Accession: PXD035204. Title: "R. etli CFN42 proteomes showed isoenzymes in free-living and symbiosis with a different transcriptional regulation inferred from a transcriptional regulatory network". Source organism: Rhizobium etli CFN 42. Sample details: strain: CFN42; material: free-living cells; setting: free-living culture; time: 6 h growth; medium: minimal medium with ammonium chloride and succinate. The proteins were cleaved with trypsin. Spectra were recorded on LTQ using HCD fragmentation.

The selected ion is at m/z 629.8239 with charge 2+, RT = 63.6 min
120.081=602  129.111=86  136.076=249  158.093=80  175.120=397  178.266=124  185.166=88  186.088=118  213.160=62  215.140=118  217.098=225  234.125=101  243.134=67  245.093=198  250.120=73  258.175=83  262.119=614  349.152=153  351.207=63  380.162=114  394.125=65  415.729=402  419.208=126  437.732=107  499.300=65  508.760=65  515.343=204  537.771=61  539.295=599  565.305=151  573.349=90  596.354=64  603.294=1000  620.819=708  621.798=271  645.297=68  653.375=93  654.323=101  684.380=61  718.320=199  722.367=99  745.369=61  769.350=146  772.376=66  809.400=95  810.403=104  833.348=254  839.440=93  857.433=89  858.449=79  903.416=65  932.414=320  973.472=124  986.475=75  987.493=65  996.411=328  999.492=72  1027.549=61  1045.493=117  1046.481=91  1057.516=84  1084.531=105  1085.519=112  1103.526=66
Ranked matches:
1. ELADEADALRR, probability 0.99
Calculated monoisotopic mass: 1257.6313 Da
Error: +1.5 ppm
Bonds covered: 6 of 10
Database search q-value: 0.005
Source protein: Methyl-accepting chemotaxis protein (mcpZch1, Q2KCB2)
Position in protein: 813-823
Observed mass: 1257.633 Da
Order not fixed by the main ion series: A3-D4, A6-D7, A8-R10
Marked peaks:
175.120: y1
515.343: y4
351.207: y6 2+
415.729: y7 2+
508.760: y9 2+
565.305: y10 2+
243.134: b2
1084.531: b10
158.093: y1-NH3
684.380: y6-NH3
999.492: y9-NH3
215.140: a2
620.819: parent-H2O 2+
Likely interfering peptide: FNYDDPSPM(ox)R/2 at m/z 629.26, with b2 262.119, y3 419.208, y5 603.294, y6 718.320, y7 833.348, y8 996.411